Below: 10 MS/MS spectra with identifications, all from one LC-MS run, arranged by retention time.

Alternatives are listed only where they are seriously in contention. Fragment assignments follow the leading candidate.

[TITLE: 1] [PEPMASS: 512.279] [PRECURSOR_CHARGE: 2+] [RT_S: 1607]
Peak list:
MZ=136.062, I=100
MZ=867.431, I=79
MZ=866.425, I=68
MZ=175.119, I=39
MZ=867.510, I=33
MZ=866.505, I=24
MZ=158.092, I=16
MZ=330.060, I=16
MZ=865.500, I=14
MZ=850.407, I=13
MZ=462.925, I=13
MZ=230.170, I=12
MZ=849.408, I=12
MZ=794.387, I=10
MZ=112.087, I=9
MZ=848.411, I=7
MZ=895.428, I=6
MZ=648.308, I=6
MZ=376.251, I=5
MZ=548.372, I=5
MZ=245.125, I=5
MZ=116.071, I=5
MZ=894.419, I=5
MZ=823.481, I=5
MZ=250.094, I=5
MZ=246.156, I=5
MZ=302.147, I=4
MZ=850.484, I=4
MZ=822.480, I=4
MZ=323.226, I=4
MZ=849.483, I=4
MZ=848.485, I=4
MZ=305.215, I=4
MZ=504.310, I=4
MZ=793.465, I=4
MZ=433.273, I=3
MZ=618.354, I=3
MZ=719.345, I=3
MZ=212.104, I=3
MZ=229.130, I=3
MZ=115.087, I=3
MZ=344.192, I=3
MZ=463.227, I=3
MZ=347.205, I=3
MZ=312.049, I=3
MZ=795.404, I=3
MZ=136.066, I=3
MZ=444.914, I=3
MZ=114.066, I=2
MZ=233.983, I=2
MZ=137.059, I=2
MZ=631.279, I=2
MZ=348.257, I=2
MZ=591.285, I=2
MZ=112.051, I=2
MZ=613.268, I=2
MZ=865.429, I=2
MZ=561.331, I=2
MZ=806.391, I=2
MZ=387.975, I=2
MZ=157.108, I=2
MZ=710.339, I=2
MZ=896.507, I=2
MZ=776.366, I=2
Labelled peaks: 175.119 is y1 +R, 463.227 is y5, 591.285 is y6 +Q, 648.308 is y7 +G, 376.251 is b1 +[TMTpro]-A, 433.273 is b2 +G, 561.331 is b3 +Q, 618.354 is b4 +G, 157.108 is y1-18, 158.092 is y1-17, 245.125 is y2-17, 302.147 is y3-17, 631.279 is y7-17, 348.257 is a1, 112.087 is imm. R-17, 305.215 is tag ion
Match: [TMTpro]-AGQGSGSR, near certain
Order not fixed by the main ion series: S5-S7

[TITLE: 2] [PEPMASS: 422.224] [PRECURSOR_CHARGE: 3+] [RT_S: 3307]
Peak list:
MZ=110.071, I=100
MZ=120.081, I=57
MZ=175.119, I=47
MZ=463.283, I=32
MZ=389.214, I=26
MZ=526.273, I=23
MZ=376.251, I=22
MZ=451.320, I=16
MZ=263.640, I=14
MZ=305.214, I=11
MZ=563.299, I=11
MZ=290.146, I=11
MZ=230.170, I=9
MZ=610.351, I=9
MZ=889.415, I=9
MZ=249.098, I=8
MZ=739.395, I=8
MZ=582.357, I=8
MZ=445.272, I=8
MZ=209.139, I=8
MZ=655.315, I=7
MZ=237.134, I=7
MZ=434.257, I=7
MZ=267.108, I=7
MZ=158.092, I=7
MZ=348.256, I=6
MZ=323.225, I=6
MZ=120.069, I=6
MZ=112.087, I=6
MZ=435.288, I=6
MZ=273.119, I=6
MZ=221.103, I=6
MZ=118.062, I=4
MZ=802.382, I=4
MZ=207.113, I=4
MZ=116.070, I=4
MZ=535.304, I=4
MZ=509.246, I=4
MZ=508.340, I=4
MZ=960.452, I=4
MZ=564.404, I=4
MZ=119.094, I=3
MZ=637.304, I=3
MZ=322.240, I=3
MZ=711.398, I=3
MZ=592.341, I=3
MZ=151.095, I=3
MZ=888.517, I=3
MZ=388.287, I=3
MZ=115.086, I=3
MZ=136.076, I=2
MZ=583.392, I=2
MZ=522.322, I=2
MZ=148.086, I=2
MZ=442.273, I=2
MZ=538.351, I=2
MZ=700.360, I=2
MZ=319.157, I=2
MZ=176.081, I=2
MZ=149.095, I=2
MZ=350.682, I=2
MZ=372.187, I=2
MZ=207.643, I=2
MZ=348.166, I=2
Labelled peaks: 175.119 is y1 +R, 290.146 is y2 +D, 389.214 is y3 +V, 526.273 is y4 +H, 263.640 is y4^2, 655.315 is y5 +E, 802.382 is y6 +F, 889.415 is y7 +S, 376.251 is b1 +[TMTpro]-A, 463.283 is b2 +S, 610.351 is b3 +F, 739.395 is b4 +E, 158.092 is y1-17, 273.119 is y2-17, 372.187 is y3-17, 509.246 is y4-17, 637.304 is y5-18, 319.157 is y5-18^2, 445.272 is b2-18, 592.341 is b3-18, 348.256 is a1, 435.288 is a2, 582.357 is a3, 711.398 is a4, 209.139 is HV-28 internal, 237.134 is HV internal, 249.098 is EH-18 internal, 267.108 is EH internal, 110.071 is imm. H, 112.087 is imm. R-17, 120.081 is imm. F, 305.214 is tag ion
Match: [TMTpro]-ASFEHVDR, near certain
Order not fixed by the main ion series: none

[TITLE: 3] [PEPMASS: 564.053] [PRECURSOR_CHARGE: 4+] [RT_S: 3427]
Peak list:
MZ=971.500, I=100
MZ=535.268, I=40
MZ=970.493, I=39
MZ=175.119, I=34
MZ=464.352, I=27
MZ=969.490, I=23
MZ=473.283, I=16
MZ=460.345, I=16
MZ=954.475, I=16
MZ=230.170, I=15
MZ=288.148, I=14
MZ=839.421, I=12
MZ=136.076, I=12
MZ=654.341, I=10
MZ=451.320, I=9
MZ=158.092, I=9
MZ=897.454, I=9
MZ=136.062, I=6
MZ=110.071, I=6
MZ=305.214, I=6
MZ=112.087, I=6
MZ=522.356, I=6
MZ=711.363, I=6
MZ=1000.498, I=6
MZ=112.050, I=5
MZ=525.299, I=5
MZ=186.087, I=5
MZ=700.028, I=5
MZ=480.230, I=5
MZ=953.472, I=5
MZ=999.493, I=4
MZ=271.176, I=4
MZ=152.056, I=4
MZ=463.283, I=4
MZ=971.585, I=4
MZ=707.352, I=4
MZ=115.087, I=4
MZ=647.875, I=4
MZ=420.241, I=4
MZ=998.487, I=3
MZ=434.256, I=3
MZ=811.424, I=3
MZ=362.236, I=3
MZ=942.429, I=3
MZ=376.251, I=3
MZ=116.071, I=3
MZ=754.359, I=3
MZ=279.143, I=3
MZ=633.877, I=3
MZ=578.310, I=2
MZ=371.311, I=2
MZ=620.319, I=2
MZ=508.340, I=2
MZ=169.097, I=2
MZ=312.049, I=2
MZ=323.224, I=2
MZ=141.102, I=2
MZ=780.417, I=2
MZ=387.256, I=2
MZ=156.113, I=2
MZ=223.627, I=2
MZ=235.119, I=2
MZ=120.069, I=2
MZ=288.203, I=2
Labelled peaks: 175.119 is y1 +R, 223.627 is y3^2 +RD, 288.148 is y4^2 +E, 480.230 is y8^2, 754.359 is y14^2, 647.875 is b10^2, 158.092 is y1-17, 279.143 is y4-18^2, 942.429 is y8-17, 112.087 is imm. R-17, 305.214 is tag ion
Match: [TMTpro]-TLARPGPEPAPATDERDR, very likely
Order not fixed by the main ion series: T1-R4, P5-A10, P11-D14, R16-D17

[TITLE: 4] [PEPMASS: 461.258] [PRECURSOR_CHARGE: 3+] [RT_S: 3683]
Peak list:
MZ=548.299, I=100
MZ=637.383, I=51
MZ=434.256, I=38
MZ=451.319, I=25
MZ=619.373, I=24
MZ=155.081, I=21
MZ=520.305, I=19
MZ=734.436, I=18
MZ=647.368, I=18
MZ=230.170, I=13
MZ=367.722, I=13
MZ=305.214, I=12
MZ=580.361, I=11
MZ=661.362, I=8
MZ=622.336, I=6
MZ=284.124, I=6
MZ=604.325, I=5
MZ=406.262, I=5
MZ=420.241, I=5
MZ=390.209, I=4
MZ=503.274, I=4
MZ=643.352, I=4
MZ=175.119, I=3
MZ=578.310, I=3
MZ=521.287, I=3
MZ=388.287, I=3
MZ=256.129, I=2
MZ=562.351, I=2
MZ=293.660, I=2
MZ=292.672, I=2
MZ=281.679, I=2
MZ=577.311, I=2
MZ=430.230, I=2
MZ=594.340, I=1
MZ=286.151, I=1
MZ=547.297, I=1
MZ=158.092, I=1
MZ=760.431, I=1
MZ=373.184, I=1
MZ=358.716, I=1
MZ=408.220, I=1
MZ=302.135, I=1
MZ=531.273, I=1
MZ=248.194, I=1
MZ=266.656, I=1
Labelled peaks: 175.119 is y1 +R, 390.209 is y3 +SQ, 661.362 is y6 +GTL, 760.431 is y7 +V, 420.241 is b1 +[TMTpro]-D, 521.287 is b2 +T, 622.336 is b3 +T, 158.092 is y1-17, 286.151 is y2-17, 373.184 is y3-17, 643.352 is y6-18, 503.274 is b2-18, 604.325 is b3-18, 594.340 is a3, 305.214 is tag ion
Match: [TMTpro]-DTTVGTLSQR, very likely
Order not fixed by the main ion series: G5-L7, S8-Q9

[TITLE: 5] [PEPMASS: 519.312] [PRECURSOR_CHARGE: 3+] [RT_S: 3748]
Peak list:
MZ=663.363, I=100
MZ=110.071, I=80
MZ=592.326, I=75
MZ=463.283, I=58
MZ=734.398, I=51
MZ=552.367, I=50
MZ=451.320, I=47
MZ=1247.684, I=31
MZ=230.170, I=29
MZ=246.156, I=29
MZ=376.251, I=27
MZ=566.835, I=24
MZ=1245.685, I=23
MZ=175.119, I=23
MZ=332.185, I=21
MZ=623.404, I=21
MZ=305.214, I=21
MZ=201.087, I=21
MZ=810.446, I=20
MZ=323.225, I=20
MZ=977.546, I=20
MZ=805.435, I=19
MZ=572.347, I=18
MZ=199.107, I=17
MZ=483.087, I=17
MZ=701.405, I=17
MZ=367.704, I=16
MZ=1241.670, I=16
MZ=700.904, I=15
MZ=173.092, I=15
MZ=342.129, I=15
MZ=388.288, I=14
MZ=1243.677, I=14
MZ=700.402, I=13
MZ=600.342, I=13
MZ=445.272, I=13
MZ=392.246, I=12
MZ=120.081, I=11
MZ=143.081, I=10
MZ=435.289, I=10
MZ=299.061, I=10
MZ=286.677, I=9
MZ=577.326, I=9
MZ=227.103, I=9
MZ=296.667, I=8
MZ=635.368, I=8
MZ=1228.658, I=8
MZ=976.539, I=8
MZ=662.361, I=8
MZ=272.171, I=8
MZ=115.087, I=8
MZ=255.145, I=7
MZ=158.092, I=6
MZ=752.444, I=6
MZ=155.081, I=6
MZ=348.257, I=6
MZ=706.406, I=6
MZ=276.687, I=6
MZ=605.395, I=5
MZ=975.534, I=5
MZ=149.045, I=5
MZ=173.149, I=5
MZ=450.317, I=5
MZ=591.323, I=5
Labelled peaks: 175.119 is y1 +R, 272.171 is y2 +P, 392.246 is b1 +[TMTpro]-S, 463.283 is b2 +A, 577.326 is b3 +N, 158.092 is y1-17, 255.145 is y2-17, 445.272 is b2-18, 435.289 is a2, 120.081 is imm. F, 305.214 is tag ion
Match: [TMTpro]-SANFQK[TMTpro]PR, very likely
Order not fixed by the main ion series: F4-K6

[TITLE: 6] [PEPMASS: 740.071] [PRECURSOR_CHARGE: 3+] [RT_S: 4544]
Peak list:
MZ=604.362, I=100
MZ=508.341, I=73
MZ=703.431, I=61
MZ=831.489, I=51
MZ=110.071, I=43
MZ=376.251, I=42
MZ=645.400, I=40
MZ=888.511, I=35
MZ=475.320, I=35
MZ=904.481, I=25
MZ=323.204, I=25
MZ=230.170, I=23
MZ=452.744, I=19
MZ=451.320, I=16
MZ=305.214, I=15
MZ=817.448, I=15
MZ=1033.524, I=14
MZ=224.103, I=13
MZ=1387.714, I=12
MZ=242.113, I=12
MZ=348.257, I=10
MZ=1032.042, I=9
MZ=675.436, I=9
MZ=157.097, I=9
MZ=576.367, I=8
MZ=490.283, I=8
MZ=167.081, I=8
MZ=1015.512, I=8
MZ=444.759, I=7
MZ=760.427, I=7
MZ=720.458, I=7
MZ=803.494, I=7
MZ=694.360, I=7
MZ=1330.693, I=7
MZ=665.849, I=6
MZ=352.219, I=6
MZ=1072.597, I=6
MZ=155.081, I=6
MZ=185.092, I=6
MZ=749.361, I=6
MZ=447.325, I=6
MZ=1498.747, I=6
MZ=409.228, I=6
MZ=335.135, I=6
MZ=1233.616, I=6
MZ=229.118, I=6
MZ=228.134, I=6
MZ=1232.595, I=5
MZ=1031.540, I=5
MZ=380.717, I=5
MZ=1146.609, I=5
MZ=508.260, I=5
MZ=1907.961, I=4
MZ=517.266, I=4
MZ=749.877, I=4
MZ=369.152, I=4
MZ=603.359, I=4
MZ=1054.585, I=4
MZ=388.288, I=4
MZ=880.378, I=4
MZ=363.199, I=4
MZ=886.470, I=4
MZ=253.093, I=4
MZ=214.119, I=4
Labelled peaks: 451.320 is y1 +K[TMTpro], 508.341 is y2 +G, 645.400 is y3 +H, 323.204 is y3^2, 760.427 is y4 +D, 380.717 is y4^2, 817.448 is y5 +G, 409.228 is y5^2, 904.481 is y6 +S, 452.744 is y6^2, 1033.524 is y7 +E, 517.266 is y7^2, 1146.609 is y8 +L, 1330.693 is y10 +PS, 665.849 is y10^2, 1387.714 is y11 +G, 694.360 is y11^2, 376.251 is b1 +[TMTpro]-A, 475.320 is b2 +V, 604.362 is b3 +E, 703.431 is b4 +V, 831.489 is b5 +Q, 888.511 is b6 +G, 1072.597 is b8 +PS, 886.470 is y6-18, 1015.512 is y7-18, 508.260 is y7-18^2, 1498.747 is y12-17, 749.877 is y12-17^2, 1054.585 is b8-18, 348.257 is a1, 447.325 is a2, 576.367 is a3, 675.436 is a4, 803.494 is a5, 155.081 is GP internal, 157.097 is PS-28 internal, 167.081 is PS-18 internal, 185.092 is PS internal, 224.103 is GPS-18 internal, 228.134 is VQ internal, 229.118 is VE internal, 242.113 is GPS internal, 253.093 is DH internal, 110.071 is imm. H, 305.214 is tag ion
Match: [TMTpro]-AVEVQGPSLESGDHGK[TMTpro], near certain
Order not fixed by the main ion series: P7-S8

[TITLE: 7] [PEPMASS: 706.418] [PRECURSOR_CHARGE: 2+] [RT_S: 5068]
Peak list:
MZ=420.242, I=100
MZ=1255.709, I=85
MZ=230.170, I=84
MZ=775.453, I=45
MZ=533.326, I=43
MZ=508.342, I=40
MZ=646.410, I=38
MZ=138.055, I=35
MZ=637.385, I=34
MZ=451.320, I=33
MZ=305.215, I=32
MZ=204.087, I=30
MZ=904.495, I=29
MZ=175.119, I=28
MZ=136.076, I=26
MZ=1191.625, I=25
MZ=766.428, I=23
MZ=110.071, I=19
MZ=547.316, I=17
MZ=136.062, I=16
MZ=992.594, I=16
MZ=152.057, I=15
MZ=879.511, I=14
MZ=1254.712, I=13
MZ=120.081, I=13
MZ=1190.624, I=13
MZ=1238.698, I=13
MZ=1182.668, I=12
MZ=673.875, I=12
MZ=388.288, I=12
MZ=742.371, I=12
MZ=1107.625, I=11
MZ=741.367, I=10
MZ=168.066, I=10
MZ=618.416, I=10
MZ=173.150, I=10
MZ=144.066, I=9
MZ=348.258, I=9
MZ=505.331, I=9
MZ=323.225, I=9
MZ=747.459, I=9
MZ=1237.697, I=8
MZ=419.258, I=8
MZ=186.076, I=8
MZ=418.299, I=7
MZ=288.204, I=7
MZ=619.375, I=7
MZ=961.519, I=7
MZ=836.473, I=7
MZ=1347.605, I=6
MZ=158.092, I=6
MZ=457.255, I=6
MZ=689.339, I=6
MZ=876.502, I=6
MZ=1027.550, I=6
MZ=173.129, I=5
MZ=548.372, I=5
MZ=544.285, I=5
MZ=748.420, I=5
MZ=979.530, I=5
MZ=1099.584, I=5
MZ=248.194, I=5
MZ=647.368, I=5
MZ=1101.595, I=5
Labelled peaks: 451.320 is y1 +K[TMTpro], 508.342 is y2 +G, 637.385 is y3 +E, 766.428 is y4 +E, 879.511 is y5 +L, 992.594 is y6 +L, 420.242 is b1 +[TMTpro]-D, 533.326 is b2 +L, 646.410 is b3 +L, 775.453 is b4 +E, 904.495 is b5 +E, 961.519 is b6 +G, 619.375 is y3-18, 748.420 is y4-18, 505.331 is a2, 618.416 is a3, 747.459 is a4, 876.502 is a5, 305.215 is tag ion
Match: [TMTpro]-DLLEEGK[TMTpro], near certain
Order not fixed by the main ion series: none

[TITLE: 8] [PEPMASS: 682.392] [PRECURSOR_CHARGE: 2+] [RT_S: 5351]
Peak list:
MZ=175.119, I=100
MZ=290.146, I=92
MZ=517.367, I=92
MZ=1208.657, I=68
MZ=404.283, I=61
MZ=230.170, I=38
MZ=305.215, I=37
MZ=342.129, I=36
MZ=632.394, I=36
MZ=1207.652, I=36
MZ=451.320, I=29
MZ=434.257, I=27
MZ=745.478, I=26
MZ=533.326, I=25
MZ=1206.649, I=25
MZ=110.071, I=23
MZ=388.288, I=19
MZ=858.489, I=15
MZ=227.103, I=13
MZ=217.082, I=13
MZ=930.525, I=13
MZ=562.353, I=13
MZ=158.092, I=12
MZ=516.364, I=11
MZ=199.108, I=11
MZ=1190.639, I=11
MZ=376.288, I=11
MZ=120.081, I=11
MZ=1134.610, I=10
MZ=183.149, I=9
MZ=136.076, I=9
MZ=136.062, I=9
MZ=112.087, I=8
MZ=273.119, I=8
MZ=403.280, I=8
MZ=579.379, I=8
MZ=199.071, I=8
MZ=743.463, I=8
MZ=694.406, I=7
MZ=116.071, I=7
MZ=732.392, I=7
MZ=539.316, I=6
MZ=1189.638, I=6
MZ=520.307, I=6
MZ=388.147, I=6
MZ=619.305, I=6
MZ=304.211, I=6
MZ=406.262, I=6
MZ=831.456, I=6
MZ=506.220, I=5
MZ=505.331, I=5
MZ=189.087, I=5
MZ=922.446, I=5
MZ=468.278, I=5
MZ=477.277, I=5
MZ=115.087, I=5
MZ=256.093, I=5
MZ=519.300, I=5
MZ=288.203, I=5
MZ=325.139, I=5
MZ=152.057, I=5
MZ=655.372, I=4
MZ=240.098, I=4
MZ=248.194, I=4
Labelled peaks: 175.119 is y1 +R, 290.146 is y2 +D, 506.220 is y4 +TD, 619.305 is y5 +L, 732.392 is y6 +L, 831.456 is y7 +V, 930.525 is y8 +V, 434.257 is b1 +[TMTpro]-E, 533.326 is b2 +V, 632.394 is b3 +V, 745.478 is b4 +L, 158.092 is y1-17, 273.119 is y2-17, 388.147 is y3-17, 406.262 is a1, 505.331 is a2, 112.087 is imm. R-17, 305.215 is tag ion
Match: [TMTpro]-EVVLLTDDR, near certain
Order not fixed by the main ion series: T6-D7

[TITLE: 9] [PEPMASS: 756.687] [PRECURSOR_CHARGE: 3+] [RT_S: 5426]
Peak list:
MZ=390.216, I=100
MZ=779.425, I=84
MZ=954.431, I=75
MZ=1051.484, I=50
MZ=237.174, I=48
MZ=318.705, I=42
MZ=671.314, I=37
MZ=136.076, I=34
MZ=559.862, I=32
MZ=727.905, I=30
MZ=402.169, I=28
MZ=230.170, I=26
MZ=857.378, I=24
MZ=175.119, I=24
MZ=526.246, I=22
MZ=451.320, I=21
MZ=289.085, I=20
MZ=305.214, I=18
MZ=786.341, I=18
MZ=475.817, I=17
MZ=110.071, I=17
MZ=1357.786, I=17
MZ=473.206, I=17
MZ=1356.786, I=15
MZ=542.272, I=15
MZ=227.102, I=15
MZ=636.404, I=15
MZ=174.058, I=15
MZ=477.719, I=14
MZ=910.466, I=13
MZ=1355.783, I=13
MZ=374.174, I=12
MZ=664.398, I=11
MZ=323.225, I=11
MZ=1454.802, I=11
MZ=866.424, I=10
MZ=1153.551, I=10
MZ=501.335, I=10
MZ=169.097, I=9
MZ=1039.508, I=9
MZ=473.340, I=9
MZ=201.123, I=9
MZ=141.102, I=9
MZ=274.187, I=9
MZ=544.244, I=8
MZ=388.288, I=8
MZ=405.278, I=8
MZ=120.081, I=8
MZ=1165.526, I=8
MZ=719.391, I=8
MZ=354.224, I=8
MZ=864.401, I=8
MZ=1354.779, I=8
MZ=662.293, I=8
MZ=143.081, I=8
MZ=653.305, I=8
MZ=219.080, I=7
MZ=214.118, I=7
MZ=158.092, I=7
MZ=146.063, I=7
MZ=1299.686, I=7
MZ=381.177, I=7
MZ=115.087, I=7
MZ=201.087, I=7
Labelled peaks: 175.119 is y1 +R, 542.272 is y4 +YFG, 671.314 is y5 +E, 786.341 is y6 +D, 857.378 is y7 +A, 954.431 is y8 +P, 477.719 is y8^2, 1051.484 is y9 +P, 526.246 is y9^2, 1165.526 is y10 +N, 158.092 is y1-17, 653.305 is y5-18, 501.335 is b2-64, 664.398 is b3-64, 779.425 is b4-64, 910.466 is b5-64, 1039.508 is b6-64, 1153.551 is b7-64, 381.177 is PPAD internal, 120.081 is imm. F, 136.076 is imm. Y, 305.214 is tag ion
Match: [TMTpro]-M[Oxidation]LYDMENPPADEYFGR, very likely
Order not fixed by the main ion series: M1-E6, Y13-G15

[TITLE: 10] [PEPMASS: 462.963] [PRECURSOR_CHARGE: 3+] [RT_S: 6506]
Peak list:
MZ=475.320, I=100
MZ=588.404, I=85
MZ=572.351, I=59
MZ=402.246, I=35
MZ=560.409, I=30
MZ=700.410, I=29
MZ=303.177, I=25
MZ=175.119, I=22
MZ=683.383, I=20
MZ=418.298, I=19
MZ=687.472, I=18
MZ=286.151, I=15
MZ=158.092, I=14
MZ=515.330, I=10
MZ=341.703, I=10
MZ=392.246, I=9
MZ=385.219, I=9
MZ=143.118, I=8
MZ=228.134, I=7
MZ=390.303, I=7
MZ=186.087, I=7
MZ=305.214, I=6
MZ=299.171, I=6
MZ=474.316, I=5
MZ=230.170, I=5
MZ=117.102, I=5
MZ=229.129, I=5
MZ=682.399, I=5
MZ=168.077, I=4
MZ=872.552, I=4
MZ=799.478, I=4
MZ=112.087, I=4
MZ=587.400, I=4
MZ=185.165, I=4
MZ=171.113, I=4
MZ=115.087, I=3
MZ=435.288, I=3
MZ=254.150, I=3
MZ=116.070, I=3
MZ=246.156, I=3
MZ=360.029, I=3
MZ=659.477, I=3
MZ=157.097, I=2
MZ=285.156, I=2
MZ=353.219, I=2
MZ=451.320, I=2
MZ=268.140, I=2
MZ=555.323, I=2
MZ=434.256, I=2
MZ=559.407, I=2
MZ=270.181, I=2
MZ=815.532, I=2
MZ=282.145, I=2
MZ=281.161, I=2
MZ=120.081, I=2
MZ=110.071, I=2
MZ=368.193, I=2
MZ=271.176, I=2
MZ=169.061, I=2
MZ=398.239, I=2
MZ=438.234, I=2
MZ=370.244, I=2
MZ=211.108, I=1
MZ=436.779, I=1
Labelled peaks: 175.119 is y1 +R, 246.156 is y2 +A, 303.177 is y3 +G, 402.246 is y4 +V, 515.330 is y5 +I, 572.351 is y6 +G, 700.410 is y7 +Q, 799.478 is y8 +V, 418.298 is b1 +[TMTpro]-L, 475.320 is b2 +G, 588.404 is b3 +I, 687.472 is b4 +V, 815.532 is b5 +Q, 872.552 is b6 +G, 158.092 is y1-17, 229.129 is y2-17, 286.151 is y3-17, 385.219 is y4-17, 555.323 is y6-17, 683.383 is y7-17, 390.303 is a1, 560.409 is a3, 659.477 is a4, 143.118 is GI-28 internal, 157.097 is VG internal, 171.113 is GI internal, 186.087 is QG internal, 228.134 is VQ internal, 270.181 is GIV internal, 285.156 is VQG internal, 299.171 is QGI internal, 398.239 is GIVQ internal, 112.087 is imm. R-17, 305.214 is tag ion
Match: [TMTpro]-LGIVQGIVGAR, near certain
Order not fixed by the main ion series: none

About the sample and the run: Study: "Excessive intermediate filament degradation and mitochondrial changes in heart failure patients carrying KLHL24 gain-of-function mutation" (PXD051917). The sample under study is from Homo sapiens. Cardiomyocytes were lysed in SDS, reduced, alkylated, digested with trypsin, labelled with TMTpro, pooled and split into 20 high-pH fractions. FFPE heart tissue was digested label-free. Both were run on nanoLC C18 with Orbitrap Exploris 480 DDA. The peptides result from digestion with trypsin. Peptides were fragmented with HCD and the spectra were recorded on Orbitrap Exploris 480.